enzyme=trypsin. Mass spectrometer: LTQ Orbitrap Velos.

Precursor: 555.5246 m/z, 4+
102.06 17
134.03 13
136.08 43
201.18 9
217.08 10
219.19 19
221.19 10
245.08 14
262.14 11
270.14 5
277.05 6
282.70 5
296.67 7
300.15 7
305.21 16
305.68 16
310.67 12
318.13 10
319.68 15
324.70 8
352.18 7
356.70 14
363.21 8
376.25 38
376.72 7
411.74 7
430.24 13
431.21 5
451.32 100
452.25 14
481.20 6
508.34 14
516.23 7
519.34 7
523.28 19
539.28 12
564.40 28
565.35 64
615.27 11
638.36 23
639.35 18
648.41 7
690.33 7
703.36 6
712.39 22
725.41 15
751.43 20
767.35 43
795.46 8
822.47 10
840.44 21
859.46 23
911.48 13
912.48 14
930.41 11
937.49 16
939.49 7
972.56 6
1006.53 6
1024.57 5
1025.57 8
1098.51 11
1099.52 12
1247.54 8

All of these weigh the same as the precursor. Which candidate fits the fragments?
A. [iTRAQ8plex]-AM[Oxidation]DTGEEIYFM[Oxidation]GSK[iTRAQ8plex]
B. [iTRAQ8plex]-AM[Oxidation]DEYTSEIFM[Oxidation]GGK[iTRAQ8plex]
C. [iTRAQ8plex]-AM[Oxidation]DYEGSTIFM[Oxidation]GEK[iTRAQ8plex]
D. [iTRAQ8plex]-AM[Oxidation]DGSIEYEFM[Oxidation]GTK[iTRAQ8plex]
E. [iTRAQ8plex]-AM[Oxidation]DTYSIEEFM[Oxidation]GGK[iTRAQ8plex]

The answer is B. Series b and y, matched ions: 3 for A, 12 for B, 4 for C, 4 for D and 9 for E.

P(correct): 99%
Annotation: 102.06 (Imm-E), 136.08 (Imm-Y), 217.08 (int SE), 245.08 (int DE), 305.21 (cleaved tag), 318.13 (int TSE), 324.70 (y4-CH4SO^2+), 356.70 (y4^2+), 376.25 (b1), 430.24 (y5^2+), 431.21 (int TSEI), 451.32 (y1), 508.34 (y2), 523.28 (b2), 565.35 (y3), 703.36 (b4-CH4SO), 712.39 (y4), 767.35 (b4), 795.46 (y5-CH4SO), 859.46 (y5), 930.41 (b5), 1247.54 (b8)